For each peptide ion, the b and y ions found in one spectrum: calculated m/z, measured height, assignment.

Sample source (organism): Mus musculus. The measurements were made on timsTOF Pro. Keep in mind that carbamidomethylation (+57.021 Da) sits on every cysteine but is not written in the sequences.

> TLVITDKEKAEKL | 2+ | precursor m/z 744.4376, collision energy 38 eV
m/z = 314.207 | I = 1.00 | annotation = b3+
m/z = 389.239 | I = 0.19 | annotation = y3+
m/z = 427.292 | I = 0.39 | annotation = b4+
m/z = 460.277 | I = 0.34 | annotation = y4+
m/z = 528.339 | I = 0.23 | annotation = b5+
m/z = 588.372 | I = 0.94 | annotation = y5+
m/z = 643.366 | I = 0.51 | annotation = b6+
m/z = 717.414 | I = 0.64 | annotation = y6+
m/z = 771.461 | I = 0.18 | annotation = b7+
m/z = 845.509 | I = 0.36 | annotation = y7+
m/z = 900.504 | I = 0.56 | annotation = b8+
m/z = 960.536 | I = 0.27 | annotation = y8+
m/z = 1028.599 | I = 0.27 | annotation = b9+
m/z = 1061.584 | I = 0.87 | annotation = y9+
m/z = 1099.636 | I = 0.28 | annotation = b10+

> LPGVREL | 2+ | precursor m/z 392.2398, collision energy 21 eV
m/z = 367.234 | I = 0.09 | annotation = b4+
m/z = 417.246 | I = 0.06 | annotation = y3+
m/z = 516.314 | I = 0.14 | annotation = y4+
m/z = 523.335 | I = 0.05 | annotation = b5+
m/z = 573.336 | I = 1.00 | annotation = y5+
m/z = 652.378 | I = 0.05 | annotation = b6+
m/z = 670.388 | I = 0.54 | annotation = y6+

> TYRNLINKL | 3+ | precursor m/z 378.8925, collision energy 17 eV
m/z = 324.677 | I = 0.72 | annotation = b5++
m/z = 374.240 | I = 0.60 | annotation = y3+
m/z = 487.324 | I = 0.56 | annotation = y4+
m/z = 517.311 | I = 0.67 | annotation = y8++
m/z = 535.262 | I = 0.69 | annotation = b4+
m/z = 648.346 | I = 1.00 | annotation = b5+

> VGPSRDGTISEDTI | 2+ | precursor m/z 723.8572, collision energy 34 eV
m/z = 497.283 | I = 0.64 | annotation = b5+
m/z = 564.251 | I = 0.73 | annotation = y5+
m/z = 669.331 | I = 0.90 | annotation = b7+
m/z = 677.335 | I = 1.00 | annotation = y6+
m/z = 770.379 | I = 0.75 | annotation = b8+
m/z = 883.463 | I = 0.54 | annotation = b9+
m/z = 950.431 | I = 0.93 | annotation = y9+
m/z = 970.495 | I = 0.63 | annotation = b10+
m/z = 1099.538 | I = 0.66 | annotation = b11+

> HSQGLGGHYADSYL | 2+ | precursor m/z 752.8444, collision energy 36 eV
m/z = 295.165 | I = 0.67 | annotation = y2+
m/z = 353.157 | I = 0.79 | annotation = b3+
m/z = 523.262 | I = 0.48 | annotation = b5+
m/z = 568.261 | I = 0.43 | annotation = y5+
m/z = 580.284 | I = 0.59 | annotation = b6+
m/z = 637.305 | I = 0.70 | annotation = b7+
m/z = 731.325 | I = 0.10 | annotation = y6+
m/z = 774.364 | I = 0.59 | annotation = b8+
m/z = 868.384 | I = 0.31 | annotation = y7+
m/z = 925.405 | I = 0.64 | annotation = y8+
m/z = 937.427 | I = 0.25 | annotation = b9+
m/z = 982.427 | I = 1.00 | annotation = y9+
m/z = 1008.465 | I = 0.34 | annotation = b10+
m/z = 1095.510 | I = 0.34 | annotation = y10+

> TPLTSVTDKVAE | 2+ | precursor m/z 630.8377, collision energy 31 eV
m/z = 312.192 | I = 0.41 | annotation = b3+
m/z = 413.239 | I = 0.78 | annotation = b4+
m/z = 446.261 | I = 0.37 | annotation = y4+
m/z = 500.271 | I = 0.27 | annotation = b5+
m/z = 561.288 | I = 0.46 | annotation = y5+
m/z = 599.340 | I = 0.16 | annotation = b6+
m/z = 662.336 | I = 1.00 | annotation = y6+
m/z = 700.388 | I = 0.37 | annotation = b7+
m/z = 761.404 | I = 0.19 | annotation = y7+
m/z = 815.415 | I = 0.41 | annotation = b8+
m/z = 848.436 | I = 0.37 | annotation = y8+
m/z = 943.509 | I = 0.30 | annotation = b9+
m/z = 949.484 | I = 0.16 | annotation = y9+
m/z = 1042.578 | I = 0.14 | annotation = b10+
m/z = 1062.568 | I = 0.29 | annotation = y10+